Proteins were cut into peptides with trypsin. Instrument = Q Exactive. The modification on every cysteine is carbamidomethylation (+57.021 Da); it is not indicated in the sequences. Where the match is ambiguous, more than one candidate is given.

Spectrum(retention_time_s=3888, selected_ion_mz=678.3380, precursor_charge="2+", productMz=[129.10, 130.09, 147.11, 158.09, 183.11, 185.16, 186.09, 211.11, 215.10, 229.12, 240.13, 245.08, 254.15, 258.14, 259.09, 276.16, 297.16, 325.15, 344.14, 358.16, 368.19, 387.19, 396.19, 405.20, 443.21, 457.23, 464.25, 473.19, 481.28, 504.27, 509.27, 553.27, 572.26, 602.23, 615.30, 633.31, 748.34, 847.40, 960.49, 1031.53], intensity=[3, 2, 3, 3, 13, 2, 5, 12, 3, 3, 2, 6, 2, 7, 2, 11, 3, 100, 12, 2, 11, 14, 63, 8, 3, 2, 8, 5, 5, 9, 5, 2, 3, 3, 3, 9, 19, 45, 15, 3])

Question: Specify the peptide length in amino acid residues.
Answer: The peptide is 12 residues long.

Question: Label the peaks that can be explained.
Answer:
129.10,y1-H2O
130.09,y1-NH3
147.11,y1
158.09,int(NA-CO)
183.11,a2
186.09,int(NA)
211.11,b2
215.10,int(VD)
229.12,int(EV)
245.08,int(DE)
258.14,y2-H2O
259.09,int(EE)
276.16,y2
297.16,a3
325.15,b3
344.14,int(VDE)
358.16,int(EVE)
368.19,a4
387.19,y3-H2O
396.19,b4
405.20,y3
443.21,int(VDEV)
457.23,int(IVDE)
473.19,int(DEVE)
481.28,a5
504.27,y4
509.27,b5
615.30,y5-H2O
633.31,y5
748.34,y6
847.40,y7
960.49,y8
1031.53,y9

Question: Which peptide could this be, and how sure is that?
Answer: [-17.0265]-QVNAIVDEVEEK (99%)

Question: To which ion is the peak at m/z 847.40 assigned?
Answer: m/z 847.40 is y7: the last 7 residues (VDEVEEK), charge 1+.

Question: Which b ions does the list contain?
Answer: b2, b3, b4 and b5.